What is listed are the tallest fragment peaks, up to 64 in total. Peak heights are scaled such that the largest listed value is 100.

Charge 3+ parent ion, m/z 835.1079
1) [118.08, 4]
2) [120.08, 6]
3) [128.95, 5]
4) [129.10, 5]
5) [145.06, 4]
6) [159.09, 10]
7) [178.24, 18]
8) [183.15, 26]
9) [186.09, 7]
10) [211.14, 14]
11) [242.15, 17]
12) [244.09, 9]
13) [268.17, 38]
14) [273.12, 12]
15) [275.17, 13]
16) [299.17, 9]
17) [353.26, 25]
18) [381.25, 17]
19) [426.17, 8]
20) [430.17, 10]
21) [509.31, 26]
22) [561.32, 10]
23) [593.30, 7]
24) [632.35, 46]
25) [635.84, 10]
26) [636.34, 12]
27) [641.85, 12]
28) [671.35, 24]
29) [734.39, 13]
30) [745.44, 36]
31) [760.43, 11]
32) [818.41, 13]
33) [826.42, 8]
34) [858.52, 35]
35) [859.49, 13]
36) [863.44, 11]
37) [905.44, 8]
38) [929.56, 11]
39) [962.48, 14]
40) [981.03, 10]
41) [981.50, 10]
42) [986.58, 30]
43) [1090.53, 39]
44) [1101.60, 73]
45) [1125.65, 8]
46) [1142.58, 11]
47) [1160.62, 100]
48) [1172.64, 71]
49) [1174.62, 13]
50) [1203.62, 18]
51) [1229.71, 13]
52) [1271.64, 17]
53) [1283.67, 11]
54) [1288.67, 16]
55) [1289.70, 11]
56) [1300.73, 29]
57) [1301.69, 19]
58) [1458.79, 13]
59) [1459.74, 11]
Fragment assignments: [(1101.60, "y10"), (1172.64, "y11"), (632.35, "y5"), (1090.53, "b9"), (745.44, "y6"), (858.52, "y7"), (986.58, "y9"), (671.35, "b5"), (1203.62, "b10"), (242.15, "QL internal"), (962.48, "b8"), (818.41, "b6"), (641.85, "y12-H2O++"), (273.12, "SGQ internal"), (1283.67, "y12-NH3"), (929.56, "y8"), (430.17, "QDW internal"), (561.32, "y4"), (159.09, "W immonium"), (244.09, "QD internal"), (299.17, "GQL internal"), (905.44, "b7"), (186.09, "GQ internal"), (593.30, "b10-H2O++"), (120.08, "b2-H2O++")]
Proposed sequence: KQDWIFSGQLQAN(+0.98)GALIASLWR
Confidence in the match: 40%
Competing matches: none close
Measured neutral mass: 2502.302 Da

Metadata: Experimental condition: organism: Saccharomyces cerevisiae. Protease: trypsin. Fragmentation type: HCD.